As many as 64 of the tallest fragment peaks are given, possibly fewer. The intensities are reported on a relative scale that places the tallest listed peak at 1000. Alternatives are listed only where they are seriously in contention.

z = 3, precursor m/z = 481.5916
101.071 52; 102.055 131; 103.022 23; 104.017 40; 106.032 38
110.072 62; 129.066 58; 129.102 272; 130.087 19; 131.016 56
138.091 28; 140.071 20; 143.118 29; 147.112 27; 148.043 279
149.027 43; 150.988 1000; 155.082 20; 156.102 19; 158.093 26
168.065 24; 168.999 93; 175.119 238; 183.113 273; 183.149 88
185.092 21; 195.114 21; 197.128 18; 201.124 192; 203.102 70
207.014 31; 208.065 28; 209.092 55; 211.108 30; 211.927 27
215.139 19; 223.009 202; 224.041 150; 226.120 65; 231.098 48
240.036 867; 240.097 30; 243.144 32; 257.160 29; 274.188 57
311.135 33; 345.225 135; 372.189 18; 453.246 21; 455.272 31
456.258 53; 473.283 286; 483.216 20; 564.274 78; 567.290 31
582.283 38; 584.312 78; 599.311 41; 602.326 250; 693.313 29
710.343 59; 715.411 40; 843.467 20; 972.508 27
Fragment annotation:
473.28 y4
602.33 y5
175.12 y1
201.12 a2
345.23 y3
102.06 a1
584.31 y5-18
710.34 b6-18
274.19 y2
456.26 y4-17
101.07 imm. Q
599.31 y10-17^2
715.41 y6
582.28 b5-18
455.27 y4-18
211.11 b2-18
257.16 y2-17
972.51 y8
158.09 y1-17
453.25 b4-18
843.47 y7
372.19 internal-NKE
Top hit: EVNKEQIEQAVR (0.99)
Modifications: none
Calculated monoisotopic mass: 1441.7525 Da
Share of listed intensity explained: 30%
Bond coverage: 8 of 11
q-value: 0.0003
Measured neutral mass: 1441.753 Da
Order not fixed by the main ion series: E1-K4

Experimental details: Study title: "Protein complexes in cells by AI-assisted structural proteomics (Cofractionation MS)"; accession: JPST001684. The sample was sourced from Bacillus subtilis subsp. subtilis str. 168. Conditions of this sample: strain: 168. The digestion used trypsin. Acquisition was done on Q Exactive.